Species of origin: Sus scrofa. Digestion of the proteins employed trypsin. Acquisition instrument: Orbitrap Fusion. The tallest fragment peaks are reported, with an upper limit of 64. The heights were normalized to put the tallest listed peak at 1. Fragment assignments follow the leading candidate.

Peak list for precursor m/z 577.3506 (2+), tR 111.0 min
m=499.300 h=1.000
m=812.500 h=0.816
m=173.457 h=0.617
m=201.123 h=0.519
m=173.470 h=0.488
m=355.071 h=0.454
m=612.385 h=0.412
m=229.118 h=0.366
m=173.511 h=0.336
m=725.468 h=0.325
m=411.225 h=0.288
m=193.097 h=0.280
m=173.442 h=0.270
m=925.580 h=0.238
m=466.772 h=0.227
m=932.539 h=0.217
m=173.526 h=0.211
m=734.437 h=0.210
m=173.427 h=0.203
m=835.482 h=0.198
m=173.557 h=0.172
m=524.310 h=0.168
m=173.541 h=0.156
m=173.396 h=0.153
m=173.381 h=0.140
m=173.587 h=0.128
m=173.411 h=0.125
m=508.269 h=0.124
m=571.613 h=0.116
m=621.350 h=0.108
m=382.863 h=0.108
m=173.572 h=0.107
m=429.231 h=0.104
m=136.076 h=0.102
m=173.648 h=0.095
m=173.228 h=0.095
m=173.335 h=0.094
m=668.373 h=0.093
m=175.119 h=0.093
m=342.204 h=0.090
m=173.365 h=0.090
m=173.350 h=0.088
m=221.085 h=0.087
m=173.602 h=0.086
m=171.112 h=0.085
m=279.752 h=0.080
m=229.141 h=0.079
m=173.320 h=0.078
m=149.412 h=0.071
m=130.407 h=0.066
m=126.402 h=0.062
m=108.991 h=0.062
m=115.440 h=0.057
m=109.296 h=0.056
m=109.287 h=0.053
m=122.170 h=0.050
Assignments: 175.119 y1 +R; 499.300 y4 +PVQ; 612.385 y5 +I; 725.468 y6 +L; 812.500 y7 +S; 925.580 y8 +L; 229.118 b2 +DL; 342.204 b3 +L; 429.231 b4 +S; 411.225 b4-18; 524.310 b5-18; 734.437 b7-18; 201.123 a2
Best match: DLLSLIPVQR - 0.99
Modified residues: none
Theoretical neutral mass: 1152.6867 Da
Mass error: -0.0 ppm
Cleavages seen: 6 of 9
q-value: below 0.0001
Measured neutral mass: 1152.687 Da